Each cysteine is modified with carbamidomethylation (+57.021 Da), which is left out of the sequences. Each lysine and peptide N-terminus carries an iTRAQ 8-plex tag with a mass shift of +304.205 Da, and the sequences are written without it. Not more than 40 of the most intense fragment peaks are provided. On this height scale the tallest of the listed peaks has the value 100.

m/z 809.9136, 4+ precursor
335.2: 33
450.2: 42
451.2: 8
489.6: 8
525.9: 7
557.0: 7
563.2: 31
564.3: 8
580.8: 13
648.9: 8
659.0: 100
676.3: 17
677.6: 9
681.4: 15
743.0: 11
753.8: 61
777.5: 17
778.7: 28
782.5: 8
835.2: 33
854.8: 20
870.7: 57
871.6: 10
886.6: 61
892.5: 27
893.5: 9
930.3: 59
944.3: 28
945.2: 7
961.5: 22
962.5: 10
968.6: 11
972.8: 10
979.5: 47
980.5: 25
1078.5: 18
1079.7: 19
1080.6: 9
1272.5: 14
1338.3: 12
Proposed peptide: RM[Oxidation]PGTDAPGIPAALAFGSQVSDTLLDCR
Conf.: secure, 98%
Mods: oxidation on M2 | Molecular formula: C131[13C]7H226N39[15N]O45S2 | Calculated mass: 3235.6272 Da | Mass error: -0.6 ppm | Matched intensity: 59% | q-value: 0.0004 | Observed mass: 3235.625 Da | Residues whose order the peaks leave open: R1-D6, A7-I10, P11-A12, S18-Q19, C27-R28
Peak labels:
mz,ion
335.2,y2
450.2,y3
563.2,y4
676.3,y5
777.5,y6
892.5,y7
979.5,y8
1078.5,y9
489.6,b6++
659.0,b10++
743.0,b12++
778.7,b13++
835.2,b14++
870.7,b15++
944.3,b16++
972.8,b17++
451.2,y3 M+1
564.3,y4 M+1
893.5,y7 M+1
980.5,y8 M+1

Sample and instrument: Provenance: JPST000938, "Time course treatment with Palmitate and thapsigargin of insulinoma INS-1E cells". The sample was obtained from Rattus rattus. The proteins had been digested by trypsin. Note that the data were acquired on LTQ Orbitrap Velos with CID fragmentation. The fragment scans are low resolution (about ±0.5 m/z).